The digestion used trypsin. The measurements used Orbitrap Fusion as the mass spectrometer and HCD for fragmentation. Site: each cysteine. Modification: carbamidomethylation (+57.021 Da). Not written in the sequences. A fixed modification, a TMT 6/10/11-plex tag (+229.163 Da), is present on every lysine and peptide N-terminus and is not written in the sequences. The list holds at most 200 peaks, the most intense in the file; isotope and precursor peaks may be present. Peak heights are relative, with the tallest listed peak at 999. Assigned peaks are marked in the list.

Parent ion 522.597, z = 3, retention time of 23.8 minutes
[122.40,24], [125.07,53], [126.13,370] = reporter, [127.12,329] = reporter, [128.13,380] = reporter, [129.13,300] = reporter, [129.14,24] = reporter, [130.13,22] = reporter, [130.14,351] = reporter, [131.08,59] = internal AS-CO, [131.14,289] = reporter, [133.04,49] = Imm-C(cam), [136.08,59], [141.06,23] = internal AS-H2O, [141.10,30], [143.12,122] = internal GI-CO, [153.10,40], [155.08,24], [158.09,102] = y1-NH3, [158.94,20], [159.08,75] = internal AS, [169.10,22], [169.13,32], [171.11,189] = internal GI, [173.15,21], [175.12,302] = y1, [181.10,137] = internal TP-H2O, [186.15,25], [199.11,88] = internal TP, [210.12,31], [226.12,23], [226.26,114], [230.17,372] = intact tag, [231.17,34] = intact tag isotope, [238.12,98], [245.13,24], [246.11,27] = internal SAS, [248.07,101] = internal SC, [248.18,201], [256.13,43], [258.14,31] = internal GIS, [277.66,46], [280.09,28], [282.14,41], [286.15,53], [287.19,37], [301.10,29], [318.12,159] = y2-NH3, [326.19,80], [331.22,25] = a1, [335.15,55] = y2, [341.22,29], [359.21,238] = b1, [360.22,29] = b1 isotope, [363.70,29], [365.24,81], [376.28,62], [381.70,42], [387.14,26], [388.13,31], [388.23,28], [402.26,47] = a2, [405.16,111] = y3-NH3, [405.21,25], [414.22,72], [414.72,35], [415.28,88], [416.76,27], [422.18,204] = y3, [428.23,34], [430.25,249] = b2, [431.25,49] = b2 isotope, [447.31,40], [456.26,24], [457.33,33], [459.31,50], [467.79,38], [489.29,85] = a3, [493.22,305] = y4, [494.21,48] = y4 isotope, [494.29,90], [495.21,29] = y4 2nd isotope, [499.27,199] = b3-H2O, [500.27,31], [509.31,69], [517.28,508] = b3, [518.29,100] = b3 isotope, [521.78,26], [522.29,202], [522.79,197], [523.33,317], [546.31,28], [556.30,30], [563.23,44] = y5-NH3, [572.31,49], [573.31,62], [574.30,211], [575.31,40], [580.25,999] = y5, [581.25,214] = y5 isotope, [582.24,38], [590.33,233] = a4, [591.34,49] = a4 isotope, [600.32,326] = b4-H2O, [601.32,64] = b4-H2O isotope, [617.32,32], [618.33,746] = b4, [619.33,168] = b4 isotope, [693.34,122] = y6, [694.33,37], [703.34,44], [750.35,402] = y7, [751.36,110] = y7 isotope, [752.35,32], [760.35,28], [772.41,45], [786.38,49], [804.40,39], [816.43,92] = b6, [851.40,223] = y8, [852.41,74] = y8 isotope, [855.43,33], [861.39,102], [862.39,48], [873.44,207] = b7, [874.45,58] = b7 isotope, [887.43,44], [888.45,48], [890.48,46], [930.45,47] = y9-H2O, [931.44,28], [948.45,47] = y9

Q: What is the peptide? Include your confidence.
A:
1. EASTPTGISASCR [99%]

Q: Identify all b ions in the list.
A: b1, b2, b3, b4, b6 and b7.

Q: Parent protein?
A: Lamina-associated polypeptide 2, isoforms beta/gamma (TMPO, P42167), residues 352 to 364.

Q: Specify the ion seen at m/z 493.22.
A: Peak at m/z 493.22, assigned y4: the last 4 residues (ASCR), charge 1+.

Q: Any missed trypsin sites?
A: Missed cleavages: none.